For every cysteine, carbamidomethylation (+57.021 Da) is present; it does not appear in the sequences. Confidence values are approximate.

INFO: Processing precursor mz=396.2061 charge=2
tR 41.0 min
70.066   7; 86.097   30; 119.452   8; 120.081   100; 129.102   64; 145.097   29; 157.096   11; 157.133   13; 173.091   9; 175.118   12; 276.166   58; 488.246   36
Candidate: GVFPDTR
Chance of being right: 98%
Other candidates: n/a
PTMs: none
Molecular formula: C35H54N10O11
Share of listed intensity explained: 76%
Backbone bonds with an ion: 4 of 6
Observed mass: 790.398 Da
Residues the ladder does not order: G1-V2, P4-D5
Explained peaks: 175.12 y1 +R, 276.17 y2 +T, 488.25 y4 +PD, 157.10 b2 +GV, 129.10 a2, 70.07 P immonium, 120.08 F immonium

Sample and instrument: Organism: Microbacterium sp. Recorded for this sample: strain: Viu2A. Protease for the digest: trypsin. Measured on Q Exactive HF.